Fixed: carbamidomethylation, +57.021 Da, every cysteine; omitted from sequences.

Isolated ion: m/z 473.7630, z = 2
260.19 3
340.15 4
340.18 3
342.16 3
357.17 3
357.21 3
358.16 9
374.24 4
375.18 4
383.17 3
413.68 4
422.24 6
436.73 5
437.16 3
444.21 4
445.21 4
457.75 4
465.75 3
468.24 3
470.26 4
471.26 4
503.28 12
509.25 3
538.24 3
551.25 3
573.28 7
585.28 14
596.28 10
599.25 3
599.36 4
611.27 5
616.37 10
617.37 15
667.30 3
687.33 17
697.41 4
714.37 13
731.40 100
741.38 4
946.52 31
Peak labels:
- 260.19: y2+
- 357.21: y3-NH3+
- 358.16: DIE internal
- 374.24: y3+
- 470.26: IENL internal
- 503.28: y4+
- 573.28: b5+
- 616.37: y5+
- 687.33: b6+
- 714.37: y6-NH3+
- 731.40: y6+
- 946.52: prec+
What it could be:
1. SKDIENLK | confident
Formula: C40H71N11O15
Calculated mass: 945.5131 Da
Matched intensity: 62%
Precursor neutral mass: 945.511 Da

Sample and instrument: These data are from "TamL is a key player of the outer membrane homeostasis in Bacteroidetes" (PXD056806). Organism: Flavobacterium johnsoniae. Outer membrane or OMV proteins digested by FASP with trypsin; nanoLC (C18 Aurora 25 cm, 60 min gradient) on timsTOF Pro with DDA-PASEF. The sample: medium: CYE medium. Digestion protease: trypsin. Recorded on timsTOF Pro.